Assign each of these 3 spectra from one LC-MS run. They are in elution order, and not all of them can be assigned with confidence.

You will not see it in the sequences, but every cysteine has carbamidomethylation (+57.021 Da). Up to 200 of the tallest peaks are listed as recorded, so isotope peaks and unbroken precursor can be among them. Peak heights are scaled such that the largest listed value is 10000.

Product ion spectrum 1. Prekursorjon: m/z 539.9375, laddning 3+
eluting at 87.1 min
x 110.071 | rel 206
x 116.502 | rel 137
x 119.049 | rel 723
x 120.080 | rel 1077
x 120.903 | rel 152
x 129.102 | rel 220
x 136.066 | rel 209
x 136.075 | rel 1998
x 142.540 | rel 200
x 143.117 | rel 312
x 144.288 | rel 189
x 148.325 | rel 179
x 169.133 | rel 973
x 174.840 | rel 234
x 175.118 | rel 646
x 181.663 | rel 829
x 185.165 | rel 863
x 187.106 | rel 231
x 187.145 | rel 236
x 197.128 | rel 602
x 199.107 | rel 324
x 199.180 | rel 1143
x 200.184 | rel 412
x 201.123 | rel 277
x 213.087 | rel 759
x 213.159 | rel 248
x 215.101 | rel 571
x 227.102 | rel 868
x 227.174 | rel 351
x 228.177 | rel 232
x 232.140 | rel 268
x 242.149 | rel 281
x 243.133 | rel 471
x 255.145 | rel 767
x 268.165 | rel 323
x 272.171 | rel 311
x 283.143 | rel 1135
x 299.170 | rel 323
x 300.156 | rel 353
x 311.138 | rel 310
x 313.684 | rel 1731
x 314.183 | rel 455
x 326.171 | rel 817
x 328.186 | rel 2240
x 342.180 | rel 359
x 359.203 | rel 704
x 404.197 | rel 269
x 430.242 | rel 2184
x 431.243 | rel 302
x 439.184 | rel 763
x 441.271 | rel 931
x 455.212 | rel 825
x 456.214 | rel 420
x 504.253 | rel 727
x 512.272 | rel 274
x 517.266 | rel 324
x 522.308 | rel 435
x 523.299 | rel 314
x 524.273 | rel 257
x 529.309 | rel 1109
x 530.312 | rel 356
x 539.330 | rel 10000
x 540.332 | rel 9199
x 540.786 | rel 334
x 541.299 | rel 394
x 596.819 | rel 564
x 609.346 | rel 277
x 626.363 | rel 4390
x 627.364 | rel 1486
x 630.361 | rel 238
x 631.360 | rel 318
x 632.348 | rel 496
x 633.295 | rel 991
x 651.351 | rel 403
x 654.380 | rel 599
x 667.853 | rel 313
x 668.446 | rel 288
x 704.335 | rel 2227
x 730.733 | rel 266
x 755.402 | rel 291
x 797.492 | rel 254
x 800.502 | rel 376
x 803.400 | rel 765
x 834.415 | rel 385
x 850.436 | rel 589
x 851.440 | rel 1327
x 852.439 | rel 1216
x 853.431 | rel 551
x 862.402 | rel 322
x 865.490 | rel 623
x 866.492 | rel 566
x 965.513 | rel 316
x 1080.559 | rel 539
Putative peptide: YFPEPDLEPVAPSR isolated at M+1, 0.98
PTMs: none | Chemical formula: C75H109N17O23 | Theoretical neutral mass: 1615.7882 Da | Intensity explained: 30% | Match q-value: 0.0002 | Taxon: Mycobacterium tuberculosis | Residues whose order the peaks leave open: Y1-F2, P3-E4, P5-L7, P12-S13
Annotation:
120.08	imm. F
136.08	imm. Y
175.12	y1
268.17	int PVA
283.14	a2
311.14	b2
313.68	y6++
314.18	y6++ isotope
326.17	int PDL
342.18	y3-NH3
359.20	y3
430.24	y4
431.24	y4 isotope
439.18	int PEPD
455.21	int EPDL
456.21	int EPDL isotope
529.31	y5
530.31	y5 isotope
626.36	y6
627.36	y6 isotope
755.40	y7
862.40	b7
965.51	y9-H2O
1080.56	y10

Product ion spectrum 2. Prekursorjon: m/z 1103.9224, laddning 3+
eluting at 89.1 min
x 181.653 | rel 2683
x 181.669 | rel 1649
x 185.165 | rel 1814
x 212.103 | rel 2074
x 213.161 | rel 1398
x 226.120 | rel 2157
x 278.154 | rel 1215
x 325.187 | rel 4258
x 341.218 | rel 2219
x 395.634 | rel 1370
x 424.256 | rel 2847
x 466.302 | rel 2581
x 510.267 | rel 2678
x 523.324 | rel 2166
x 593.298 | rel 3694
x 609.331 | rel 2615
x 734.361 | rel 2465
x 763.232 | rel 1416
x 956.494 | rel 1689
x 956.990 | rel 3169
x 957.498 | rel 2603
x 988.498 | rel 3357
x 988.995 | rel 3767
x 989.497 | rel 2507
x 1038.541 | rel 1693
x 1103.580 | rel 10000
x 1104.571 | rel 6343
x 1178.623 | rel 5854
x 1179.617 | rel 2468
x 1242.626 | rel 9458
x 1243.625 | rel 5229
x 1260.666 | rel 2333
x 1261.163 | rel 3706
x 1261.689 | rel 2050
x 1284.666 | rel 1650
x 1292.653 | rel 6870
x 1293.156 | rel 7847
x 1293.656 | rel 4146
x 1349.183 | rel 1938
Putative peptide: VLQTVALPQVNAVPQQGHSVPPVM[+15.9949]QAAAAASGR isolated at M+1, 0.60
Annotation:
185.17	a2
213.16	b2
325.19	int PQV
341.22	b3
424.26	b4-H2O
510.27	int PQVNA
523.32	b5-H2O
609.33	int PQVNAV
956.49	y20-CH4SO++
956.99	y20-CH4SO++ isotope
957.50	y20-CH4SO++ 2nd isotope
988.50	y20++
989.00	y20++ isotope
989.50	y20++ 2nd isotope
1178.62	y13-CH4SO
1179.62	y13-CH4SO isotope
1242.63	y13
1243.63	y13 isotope
1292.65	y26++
1293.16	y26++ isotope
1293.66	y26++ 2nd isotope
1349.18	y27++

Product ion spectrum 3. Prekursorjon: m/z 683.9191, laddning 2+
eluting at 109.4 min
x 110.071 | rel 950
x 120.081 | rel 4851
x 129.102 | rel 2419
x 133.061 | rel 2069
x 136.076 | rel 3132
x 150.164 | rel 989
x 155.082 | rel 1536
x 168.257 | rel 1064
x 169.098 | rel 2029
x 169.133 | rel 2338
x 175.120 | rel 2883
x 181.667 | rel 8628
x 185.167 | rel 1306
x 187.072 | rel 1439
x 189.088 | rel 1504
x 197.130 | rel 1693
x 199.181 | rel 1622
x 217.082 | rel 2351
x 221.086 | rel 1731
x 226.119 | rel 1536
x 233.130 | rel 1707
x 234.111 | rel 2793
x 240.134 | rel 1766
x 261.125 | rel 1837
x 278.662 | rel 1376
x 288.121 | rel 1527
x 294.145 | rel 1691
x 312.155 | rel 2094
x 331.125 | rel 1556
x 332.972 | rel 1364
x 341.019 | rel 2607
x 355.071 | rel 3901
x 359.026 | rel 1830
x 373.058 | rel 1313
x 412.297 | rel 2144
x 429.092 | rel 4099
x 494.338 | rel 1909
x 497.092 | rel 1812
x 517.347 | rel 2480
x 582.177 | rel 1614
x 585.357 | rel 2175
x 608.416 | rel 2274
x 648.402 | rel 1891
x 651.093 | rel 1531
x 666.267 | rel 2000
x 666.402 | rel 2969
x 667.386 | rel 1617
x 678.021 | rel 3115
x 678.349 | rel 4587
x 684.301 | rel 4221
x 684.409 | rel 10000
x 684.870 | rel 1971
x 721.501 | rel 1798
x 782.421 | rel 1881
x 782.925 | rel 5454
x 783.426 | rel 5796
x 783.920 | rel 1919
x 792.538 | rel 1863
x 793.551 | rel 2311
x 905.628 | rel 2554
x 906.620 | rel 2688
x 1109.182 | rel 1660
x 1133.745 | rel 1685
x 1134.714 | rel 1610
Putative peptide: KLGIPVIAILDTN, 0.99
PTMs: none | Chemical formula: C63H111N15O18 | Theoretical neutral mass: 1365.8232 Da | Intensity explained: 13% | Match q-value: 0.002 | Taxon: Mycobacterium tuberculosis | Residues whose order the peaks leave open: K1-I4, P5-V6, L10-D11
Annotation:
133.06	y1
217.08	y2-NH3
234.11	y2
331.13	y3-H2O
412.30	b4
608.42	b6
721.50	b7
792.54	b8
905.63	b9
1133.75	b11

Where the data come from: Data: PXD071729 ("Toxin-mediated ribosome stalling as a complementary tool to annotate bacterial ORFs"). Sample source (organism): Mycobacterium tuberculosis H37Rv. The digesting enzyme was trypsin. Acquired on Orbitrap Eclipse.